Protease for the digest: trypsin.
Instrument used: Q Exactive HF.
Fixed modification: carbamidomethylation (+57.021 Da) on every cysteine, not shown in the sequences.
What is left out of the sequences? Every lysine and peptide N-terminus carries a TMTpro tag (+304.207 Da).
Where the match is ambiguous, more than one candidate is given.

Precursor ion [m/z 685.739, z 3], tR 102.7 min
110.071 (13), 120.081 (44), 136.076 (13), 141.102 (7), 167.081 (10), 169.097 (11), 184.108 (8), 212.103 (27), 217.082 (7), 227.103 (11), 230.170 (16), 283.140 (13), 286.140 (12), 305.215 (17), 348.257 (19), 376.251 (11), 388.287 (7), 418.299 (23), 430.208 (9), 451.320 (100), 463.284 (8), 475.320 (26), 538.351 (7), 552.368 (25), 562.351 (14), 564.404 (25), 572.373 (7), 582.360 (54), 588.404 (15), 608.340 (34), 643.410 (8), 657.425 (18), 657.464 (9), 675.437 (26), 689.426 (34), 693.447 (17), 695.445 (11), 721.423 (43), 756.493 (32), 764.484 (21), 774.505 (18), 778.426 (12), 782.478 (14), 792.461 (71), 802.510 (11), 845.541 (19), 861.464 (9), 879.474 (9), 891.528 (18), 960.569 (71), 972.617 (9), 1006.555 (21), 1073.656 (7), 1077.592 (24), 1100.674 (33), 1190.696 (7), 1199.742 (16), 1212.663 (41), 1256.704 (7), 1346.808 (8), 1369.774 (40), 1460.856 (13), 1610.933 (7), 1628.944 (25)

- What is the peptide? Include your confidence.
  1) IGLSVADLAESIMK 99%

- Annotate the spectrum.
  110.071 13 ?
120.081 44 ?
136.076 13 ?
141.102 7 ?
167.081 10 ?
169.097 11 ?
184.108 8 ?
212.103 27 ?
217.082 7 ?
227.103 11 ?
230.170 16 ?
283.140 13 ?
286.140 12 int. VAD
305.215 17 intact tag
348.257 19 ?
376.251 11 ?
388.287 7 ?
418.299 23 b1
430.208 9 ?
451.320 100 y1
463.284 8 ?
475.320 26 b2
538.351 7 ?
552.368 25 ?
562.351 14 ?
564.404 25 ?
572.373 7 ?
582.360 54 y2
588.404 15 b3
608.340 34 ?
643.410 8 ?
657.425 18 b4-18
657.464 9 ?
675.437 26 b4
689.426 34 ?
693.447 17 ?
695.445 11 y3
721.423 43 ?
756.493 32 b5-18
764.484 21 ?
774.505 18 b5
778.426 12 ?
782.478 14 y4
792.461 71 ?
802.510 11 ?
845.541 19 b6
861.464 9 ?
879.474 9 ?
891.528 18 ?
960.569 71 b7
972.617 9 ?
1006.555 21 ?
1073.656 7 b8
1077.592 24 ?
1100.674 33 ?
1190.696 7 ?
1199.742 16 ?
1212.663 41 ?
1256.704 7 ?
1346.808 8 ?
1369.774 40 ?
1460.856 13 ?
1610.933 7 ?
1628.944 25 ?

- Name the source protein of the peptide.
  L-lactate dehydrogenase A chain (Ldha, P04642), residues 252 to 265 (not unique: other genes encoding it, 2).

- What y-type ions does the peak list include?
  y1, y2, y3 and y4.

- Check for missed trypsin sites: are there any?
  No site was missed.